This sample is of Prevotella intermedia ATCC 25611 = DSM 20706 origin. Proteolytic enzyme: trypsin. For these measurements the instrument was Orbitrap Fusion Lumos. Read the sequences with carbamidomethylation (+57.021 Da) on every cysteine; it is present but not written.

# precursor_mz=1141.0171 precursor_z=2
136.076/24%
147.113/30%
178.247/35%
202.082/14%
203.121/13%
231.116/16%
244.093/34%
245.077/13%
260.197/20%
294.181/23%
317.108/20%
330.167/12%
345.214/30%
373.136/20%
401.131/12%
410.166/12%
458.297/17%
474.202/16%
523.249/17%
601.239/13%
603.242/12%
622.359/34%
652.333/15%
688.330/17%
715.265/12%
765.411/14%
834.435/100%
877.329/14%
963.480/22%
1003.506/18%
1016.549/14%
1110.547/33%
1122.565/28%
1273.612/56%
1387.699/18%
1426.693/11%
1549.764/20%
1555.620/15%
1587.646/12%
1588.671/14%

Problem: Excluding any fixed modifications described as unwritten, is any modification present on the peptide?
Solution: No.

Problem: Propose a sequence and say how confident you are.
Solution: SNDEQGTYIYFEPDNTLFK
Confidence in the match: 99%

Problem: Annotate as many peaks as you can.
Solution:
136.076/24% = immonium Y
147.113/30% = y1
178.247/35% = none
202.082/14% = b2
203.121/13% = none
231.116/16% = none
244.093/34% = none
245.077/13% = internal-DE
260.197/20% = none
294.181/23% = y2
317.108/20% = b3
330.167/12% = none
345.214/30% = none
373.136/20% = internal-DEQ
401.131/12% = none
410.166/12% = none
458.297/17% = none
474.202/16% = none
523.249/17% = none
601.239/13% = none
603.242/12% = none
622.359/34% = y5
652.333/15% = none
688.330/17% = internal-PDNTLF
715.265/12% = none
765.411/14% = none
834.435/100% = y7
877.329/14% = b8-H2O
963.480/22% = y8
1003.506/18% = none
1016.549/14% = none
1110.547/33% = y9
1122.565/28% = none
1273.612/56% = y10
1387.699/18% = none
1426.693/11% = none
1549.764/20% = y12
1555.620/15% = none
1587.646/12% = none
1588.671/14% = none

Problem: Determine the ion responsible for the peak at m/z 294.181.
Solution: At m/z 294.181: y2, corresponding to the last 2 residues (FK), charge 1+.